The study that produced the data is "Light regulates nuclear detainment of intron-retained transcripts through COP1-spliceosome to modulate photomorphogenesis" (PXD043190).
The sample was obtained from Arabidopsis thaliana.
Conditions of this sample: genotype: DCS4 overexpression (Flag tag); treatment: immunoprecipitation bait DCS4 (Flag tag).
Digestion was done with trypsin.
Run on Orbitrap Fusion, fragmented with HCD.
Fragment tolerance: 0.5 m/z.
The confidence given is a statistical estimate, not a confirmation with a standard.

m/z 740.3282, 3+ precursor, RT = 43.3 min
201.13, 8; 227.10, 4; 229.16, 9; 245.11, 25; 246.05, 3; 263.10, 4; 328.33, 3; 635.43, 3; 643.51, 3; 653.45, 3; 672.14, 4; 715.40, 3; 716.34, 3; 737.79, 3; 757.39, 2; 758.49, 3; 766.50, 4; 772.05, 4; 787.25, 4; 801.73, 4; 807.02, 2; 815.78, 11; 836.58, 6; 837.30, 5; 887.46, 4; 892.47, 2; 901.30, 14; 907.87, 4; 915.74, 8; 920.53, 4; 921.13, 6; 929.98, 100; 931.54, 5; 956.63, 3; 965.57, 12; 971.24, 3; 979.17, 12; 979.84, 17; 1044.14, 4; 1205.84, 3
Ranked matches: {"DLVTSHFDSGRPTEEEGVED": "90%"}
Theoretical neutral mass: 2217.9662 Da | Precursor error: -1.5 ppm | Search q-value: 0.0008 | Specificity: one end was not made by the enzyme
Fragment annotation: a2+ (201.13); b2+ (229.16); y2-H2O+ (245.11); y2+ (263.10); b3+ (328.33); b6-H2O+ (635.43); b6+ (653.45); b14++ (772.05); b15++ (836.58); b16++ (901.30); b17-H2O++ (920.53); b18++ (979.17)